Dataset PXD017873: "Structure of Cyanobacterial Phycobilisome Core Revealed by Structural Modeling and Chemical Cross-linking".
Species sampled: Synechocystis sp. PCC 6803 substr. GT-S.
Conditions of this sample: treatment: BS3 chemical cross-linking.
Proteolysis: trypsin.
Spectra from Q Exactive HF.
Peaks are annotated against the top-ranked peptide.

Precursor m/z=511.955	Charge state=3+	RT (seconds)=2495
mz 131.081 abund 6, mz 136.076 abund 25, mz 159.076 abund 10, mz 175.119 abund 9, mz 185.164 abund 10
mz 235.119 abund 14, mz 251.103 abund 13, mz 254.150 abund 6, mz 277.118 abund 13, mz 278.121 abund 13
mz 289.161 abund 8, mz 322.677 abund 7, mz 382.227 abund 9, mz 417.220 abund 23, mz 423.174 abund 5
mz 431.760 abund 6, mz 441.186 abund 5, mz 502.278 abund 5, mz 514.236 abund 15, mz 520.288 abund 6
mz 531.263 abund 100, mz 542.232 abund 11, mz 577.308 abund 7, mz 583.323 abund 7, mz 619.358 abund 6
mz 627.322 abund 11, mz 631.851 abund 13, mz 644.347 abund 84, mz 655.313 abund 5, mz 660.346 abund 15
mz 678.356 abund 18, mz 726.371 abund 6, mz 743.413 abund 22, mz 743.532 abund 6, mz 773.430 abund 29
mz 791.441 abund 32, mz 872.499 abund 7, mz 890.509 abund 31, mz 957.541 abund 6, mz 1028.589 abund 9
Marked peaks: {"175.119": "y1 +R", "289.161": "y2 +N", "417.220": "y3 +Q", "531.263": "y4 +N", "644.347": "y5 +L", "322.677": "y5++", "743.413": "y6 +V", "957.541": "y8 +TI", "1028.589": "y9 +A", "583.323": "y10++ +H", "631.851": "y11++ +P", "159.076": "b2 +AS", "577.308": "b6", "678.356": "b7 +T", "791.441": "b8 +I", "890.509": "b9 +V", "514.236": "y4-NH3", "627.322": "y5-NH3", "254.150": "b3-H2O", "660.346": "b7-H2O", "773.430": "b8-H2O", "872.499": "b9-H2O", "131.081": "a2", "235.119": "int. PH", "520.288": "int. PHATI", "619.358": "int. PHATIV"}
Best hit: ASLPHATIVLNQNR - very high
PTMs: none; Bond coverage: 12 of 13; Protein: Putative ATP-dependent Clp protease proteolytic subunit-like (clpR, P74466); Protein positions: 135-148; Neutral mass: 1532.843 Da; Order not fixed by the main ion series: A1-S2